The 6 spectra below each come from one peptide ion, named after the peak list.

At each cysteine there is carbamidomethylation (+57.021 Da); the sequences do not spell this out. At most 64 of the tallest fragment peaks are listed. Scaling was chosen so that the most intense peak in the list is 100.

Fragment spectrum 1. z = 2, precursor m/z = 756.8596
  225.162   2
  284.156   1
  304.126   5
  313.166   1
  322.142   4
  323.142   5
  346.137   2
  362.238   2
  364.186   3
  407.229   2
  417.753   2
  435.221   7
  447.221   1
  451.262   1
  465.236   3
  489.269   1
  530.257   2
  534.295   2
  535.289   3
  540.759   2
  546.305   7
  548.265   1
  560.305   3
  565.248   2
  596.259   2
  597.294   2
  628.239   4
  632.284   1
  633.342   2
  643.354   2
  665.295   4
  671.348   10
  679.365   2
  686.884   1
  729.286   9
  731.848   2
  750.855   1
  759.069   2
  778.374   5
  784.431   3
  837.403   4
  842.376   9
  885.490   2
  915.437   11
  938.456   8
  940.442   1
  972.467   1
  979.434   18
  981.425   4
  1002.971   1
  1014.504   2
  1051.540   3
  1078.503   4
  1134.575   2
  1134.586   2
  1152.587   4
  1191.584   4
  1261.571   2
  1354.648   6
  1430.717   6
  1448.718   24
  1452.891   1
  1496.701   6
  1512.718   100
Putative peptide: GTYLVHLTCM(+15.99)SSK, high
PTMs: oxidation on M10 | Order not shown by the fragments: G1-T2, C9-K13
Marked peaks:
  225.162   2 "?"
  284.156   1 "?"
  304.126   5 "b3-H2O"
  313.166   1 "?"
  322.142   4 "b3"
  323.142   5 "?"
  346.137   2 "?"
  362.238   2 "?"
  364.186   3 "?"
  407.229   2 "a4"
  417.753   2 "?"
  435.221   7 "b4"
  447.221   1 "?"
  451.262   1 "VHLT internal"
  465.236   3 "?"
  489.269   1 "?"
  530.257   2 "?"
  534.295   2 "b5"
  535.289   3 "?"
  540.759   2 "?"
  546.305   7 "?"
  548.265   1 "?"
  560.305   3 "?"
  565.248   2 "?"
  596.259   2 "?"
  597.294   2 "?"
  628.239   4 "y5"
  632.284   1 "?"
  633.342   2 "?"
  643.354   2 "a6"
  665.295   4 "y6-CH4SO"
  671.348   10 "b6"
  679.365   2 "?"
  686.884   1 "?"
  729.286   9 "y6"
  731.848   2 "?"
  750.855   1 "?"
  759.069   2 "?"
  778.374   5 "y7-CH4SO"
  784.431   3 "b7"
  837.403   4 "?"
  842.376   9 "y7"
  885.490   2 "b8"
  915.437   11 "y8-CH4SO"
  938.456   8 "?"
  940.442   1 "?"
  972.467   1 "?"
  979.434   18 "y8"
  981.425   4 "?"
  1002.971   1 "?"
  1014.504   2 "y9-CH4SO"
  1051.540   3 "?"
  1078.503   4 "y9"
  1134.575   2 "?"
  1134.586   2 "?"
  1152.587   4 "?"
  1191.584   4 "y10"
  1261.571   2 "b11-H2O"
  1354.648   6 "y11"
  1430.717   6 "?"
  1448.718   24 "?"
  1452.891   1 "?"
  1496.701   6 "?"
  1512.718   100 "prec"

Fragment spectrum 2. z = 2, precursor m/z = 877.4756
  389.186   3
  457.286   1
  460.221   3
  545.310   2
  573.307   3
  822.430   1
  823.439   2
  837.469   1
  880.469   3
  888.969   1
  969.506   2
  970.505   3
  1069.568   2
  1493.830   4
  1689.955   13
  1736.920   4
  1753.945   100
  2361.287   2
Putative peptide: M(+15.99)IQAILVFNNHGKPR, fairly high
PTMs: oxidation on M1 | Order not shown by the fragments: M1-I2, L6-V7, N9-H11, G12-R15
Marked peaks:
  389.186   3 "b3"
  457.286   1 "y4"
  460.221   3 "b4"
  545.310   2 "a5"
  573.307   3 "b5"
  822.430   1 "y7"
  823.439   2 "?"
  837.469   1 "?"
  880.469   3 "?"
  888.969   1 "?"
  969.506   2 "y8"
  970.505   3 "?"
  1069.568   2 "?"
  1493.830   4 "y13"
  1689.955   13 "?"
  1736.920   4 "?"
  1753.945   100 "prec"
  2361.287   2 "?"

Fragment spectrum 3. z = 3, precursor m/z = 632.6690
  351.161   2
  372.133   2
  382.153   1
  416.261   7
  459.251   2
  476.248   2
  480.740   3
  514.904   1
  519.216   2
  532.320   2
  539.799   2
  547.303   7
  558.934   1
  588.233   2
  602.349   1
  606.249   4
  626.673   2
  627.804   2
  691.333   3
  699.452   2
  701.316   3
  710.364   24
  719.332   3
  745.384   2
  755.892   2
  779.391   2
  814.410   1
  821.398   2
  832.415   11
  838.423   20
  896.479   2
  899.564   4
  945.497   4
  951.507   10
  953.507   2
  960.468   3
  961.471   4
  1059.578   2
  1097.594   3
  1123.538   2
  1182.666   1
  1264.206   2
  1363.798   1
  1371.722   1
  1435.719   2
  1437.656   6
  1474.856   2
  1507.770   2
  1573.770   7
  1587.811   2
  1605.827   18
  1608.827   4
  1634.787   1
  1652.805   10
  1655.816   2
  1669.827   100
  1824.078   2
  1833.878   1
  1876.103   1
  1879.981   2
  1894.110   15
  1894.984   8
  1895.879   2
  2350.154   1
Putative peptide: LIPHM(+15.99)HSIIQYMLQR, high
PTMs: oxidation on M5 | Order not shown by the fragments: P3-H4, M5-H6, L13-R15
Marked peaks:
  351.161   2 "?"
  372.133   2 "M(+15.99)HS internal"
  382.153   1 "PHM(+15.99) internal"
  416.261   7 "y3"
  459.251   2 "?"
  476.248   2 "?"
  480.740   3 "?"
  514.904   1 "?"
  519.216   2 "PHM(+15.99)H internal"
  532.320   2 "?"
  539.799   2 "?"
  547.303   7 "y4"
  558.934   1 "?"
  588.233   2 "?"
  602.349   1 "?"
  606.249   4 "PHM(+15.99)HS internal"
  626.673   2 "prec-H2O 3+"
  627.804   2 "?"
  691.333   3 "?"
  699.452   2 "?"
  701.316   3 "?"
  710.364   24 "y5"
  719.332   3 "PHM(+15.99)HSI internal"
  745.384   2 "b6"
  755.892   2 "?"
  779.391   2 "?"
  814.410   1 "b7-H2O"
  821.398   2 "y6-NH3"
  832.415   11 "b7"
  838.423   20 "y6"
  896.479   2 "?"
  899.564   4 "?"
  945.497   4 "b8"
  951.507   10 "y7"
  953.507   2 "?"
  960.468   3 "?"
  961.471   4 "?"
  1059.578   2 "?"
  1097.594   3 "?"
  1123.538   2 "?"
  1182.666   1 "?"
  1264.206   2 "?"
  1363.798   1 "?"
  1371.722   1 "y11-CH4SO"
  1435.719   2 "y11"
  1437.656   6 "?"
  1474.856   2 "?"
  1507.770   2 "?"
  1573.770   7 "?"
  1587.811   2 "?"
  1605.827   18 "y13-CH4SO"
  1608.827   4 "?"
  1634.787   1 "?"
  1652.805   10 "y13-NH3"
  1655.816   2 "?"
  1669.827   100 "y13"
  1824.078   2 "?"
  1833.878   1 "?"
  1876.103   1 "?"
  1879.981   2 "?"
  1894.110   15 "?"
  1894.984   8 "?"
  1895.879   2 "?"
  2350.154   1 "?"

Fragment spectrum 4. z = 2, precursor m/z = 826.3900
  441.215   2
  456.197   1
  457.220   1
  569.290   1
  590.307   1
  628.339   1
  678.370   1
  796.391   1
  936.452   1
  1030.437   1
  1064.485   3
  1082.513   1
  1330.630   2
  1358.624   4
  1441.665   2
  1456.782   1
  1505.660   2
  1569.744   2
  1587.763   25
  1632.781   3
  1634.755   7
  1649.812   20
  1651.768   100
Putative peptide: HGFNHQTLEFFM(+15.99)K, fairly high
PTMs: oxidation on M12 | Order not shown by the fragments: H1-N4, H5-E9
Marked peaks:
  441.215   2 "y3"
  456.197   1 "b4"
  457.220   1 "?"
  569.290   1 "?"
  590.307   1 "?"
  628.339   1 "?"
  678.370   1 "?"
  796.391   1 "?"
  936.452   1 "?"
  1030.437   1 "?"
  1064.485   3 "b9"
  1082.513   1 "?"
  1330.630   2 "a11"
  1358.624   4 "b11"
  1441.665   2 "b12-CH4SO"
  1456.782   1 "?"
  1505.660   2 "b12"
  1569.744   2 "?"
  1587.763   25 "?"
  1632.781   3 "?"
  1634.755   7 "?"
  1649.812   20 "?"
  1651.768   100 "prec"

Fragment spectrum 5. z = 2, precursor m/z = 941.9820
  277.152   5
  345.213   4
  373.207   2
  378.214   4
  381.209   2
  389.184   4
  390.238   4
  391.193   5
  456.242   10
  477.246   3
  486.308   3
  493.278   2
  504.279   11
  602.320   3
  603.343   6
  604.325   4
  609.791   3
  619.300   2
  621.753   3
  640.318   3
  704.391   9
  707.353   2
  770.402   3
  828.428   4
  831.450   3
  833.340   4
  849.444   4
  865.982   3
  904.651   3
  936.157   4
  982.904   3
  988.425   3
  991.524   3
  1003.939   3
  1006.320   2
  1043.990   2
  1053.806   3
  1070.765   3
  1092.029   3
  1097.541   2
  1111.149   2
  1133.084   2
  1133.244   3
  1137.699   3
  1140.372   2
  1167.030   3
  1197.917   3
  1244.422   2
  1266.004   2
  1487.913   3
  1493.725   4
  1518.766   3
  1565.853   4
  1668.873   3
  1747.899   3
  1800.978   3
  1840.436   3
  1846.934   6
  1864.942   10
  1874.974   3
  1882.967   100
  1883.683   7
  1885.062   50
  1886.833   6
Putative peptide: IYITDGQM(+15.99)QLTVLTDR, fairly high
PTMs: oxidation on M8 | Order not shown by the fragments: I1-Y2, T4-L10, T14-R16
Marked peaks:
  277.152   5 "b2"
  345.213   4 "?"
  373.207   2 "?"
  378.214   4 "?"
  381.209   2 "?"
  389.184   4 "?"
  390.238   4 "b3"
  391.193   5 "y3"
  456.242   10 "?"
  477.246   3 "?"
  486.308   3 "?"
  493.278   2 "?"
  504.279   11 "y4"
  602.320   3 "?"
  603.343   6 "y5"
  604.325   4 "?"
  609.791   3 "?"
  619.300   2 "?"
  621.753   3 "?"
  640.318   3 "?"
  704.391   9 "y6"
  707.353   2 "?"
  770.402   3 "?"
  828.428   4 "?"
  831.450   3 "?"
  833.340   4 "?"
  849.444   4 "?"
  865.982   3 "?"
  904.651   3 "?"
  936.157   4 "?"
  982.904   3 "?"
  988.425   3 "?"
  991.524   3 "?"
  1003.939   3 "?"
  1006.320   2 "?"
  1043.990   2 "?"
  1053.806   3 "?"
  1070.765   3 "?"
  1092.029   3 "?"
  1097.541   2 "?"
  1111.149   2 "?"
  1133.084   2 "?"
  1133.244   3 "?"
  1137.699   3 "?"
  1140.372   2 "?"
  1167.030   3 "?"
  1197.917   3 "?"
  1244.422   2 "?"
  1266.004   2 "?"
  1487.913   3 "?"
  1493.725   4 "y13"
  1518.766   3 "?"
  1565.853   4 "?"
  1668.873   3 "?"
  1747.899   3 "?"
  1800.978   3 "?"
  1840.436   3 "?"
  1846.934   6 "?"
  1864.942   10 "?"
  1874.974   3 "?"
  1882.967   100 "?"
  1883.683   7 "?"
  1885.062   50 "?"
  1886.833   6 "?"

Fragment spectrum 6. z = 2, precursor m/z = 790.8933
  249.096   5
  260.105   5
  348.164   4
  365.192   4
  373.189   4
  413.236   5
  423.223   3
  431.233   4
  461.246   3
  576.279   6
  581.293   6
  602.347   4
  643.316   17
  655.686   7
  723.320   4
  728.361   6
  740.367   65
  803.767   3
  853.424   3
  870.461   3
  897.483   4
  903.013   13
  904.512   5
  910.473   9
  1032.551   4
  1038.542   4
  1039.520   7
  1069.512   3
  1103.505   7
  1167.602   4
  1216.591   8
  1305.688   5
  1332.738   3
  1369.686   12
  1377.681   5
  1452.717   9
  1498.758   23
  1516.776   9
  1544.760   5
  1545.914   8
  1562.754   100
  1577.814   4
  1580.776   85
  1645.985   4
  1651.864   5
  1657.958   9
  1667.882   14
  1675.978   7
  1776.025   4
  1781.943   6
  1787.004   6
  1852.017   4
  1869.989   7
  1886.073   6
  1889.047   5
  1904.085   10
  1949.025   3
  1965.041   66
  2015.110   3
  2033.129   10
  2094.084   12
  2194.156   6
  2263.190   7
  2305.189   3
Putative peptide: QHVLDM(+15.99)LFSAFEK, fairly high
PTMs: oxidation on M6 | Order not shown by the fragments: H2-V3, D5-L7, S9-A10, F11-K13
Marked peaks:
  249.096   5 "b2-NH3"
  260.105   5 "?"
  348.164   4 "b3-NH3"
  365.192   4 "b3"
  373.189   4 "?"
  413.236   5 "?"
  423.223   3 "y3"
  431.233   4 "?"
  461.246   3 "b4-NH3"
  576.279   6 "b5-NH3"
  581.293   6 "y5"
  602.347   4 "?"
  643.316   17 "?"
  655.686   7 "?"
  723.320   4 "?"
  728.361   6 "y6"
  740.367   65 "?"
  803.767   3 "?"
  853.424   3 "b7"
  870.461   3 "?"
  897.483   4 "?"
  903.013   13 "?"
  904.512   5 "?"
  910.473   9 "?"
  1032.551   4 "?"
  1038.542   4 "?"
  1039.520   7 "?"
  1069.512   3 "b9-H2O"
  1103.505   7 "y9"
  1167.602   4 "?"
  1216.591   8 "y10"
  1305.688   5 "?"
  1332.738   3 "?"
  1369.686   12 "?"
  1377.681   5 "?"
  1452.717   9 "y12"
  1498.758   23 "?"
  1516.776   9 "?"
  1544.760   5 "?"
  1545.914   8 "?"
  1562.754   100 "?"
  1577.814   4 "?"
  1580.776   85 "prec"
  1645.985   4 "?"
  1651.864   5 "?"
  1657.958   9 "?"
  1667.882   14 "?"
  1675.978   7 "?"
  1776.025   4 "?"
  1781.943   6 "?"
  1787.004   6 "?"
  1852.017   4 "?"
  1869.989   7 "?"
  1886.073   6 "?"
  1889.047   5 "?"
  1904.085   10 "?"
  1949.025   3 "?"
  1965.041   66 "?"
  2015.110   3 "?"
  2033.129   10 "?"
  2094.084   12 "?"
  2194.156   6 "?"
  2263.190   7 "?"
  2305.189   3 "?"

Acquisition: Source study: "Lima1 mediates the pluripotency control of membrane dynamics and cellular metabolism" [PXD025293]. This one is from Mus musculus. The study examines the role of Lima1 in mouse embryos and pluripotent stem cells, including its control by the naive pluripotency circuit and its function in membrane blebbing and mitochondrial energetics. This proteomics dataset identifies potential Lima1 interactors by proximity-dependent biotinylation followed by enrichment of biotinylated peptides. The peptides result from digestion with trypsin. Spectra were acquired on timsTOF Pro. Where isotope peaks gave a fragment's charge, it was converted to its singly charged m/z.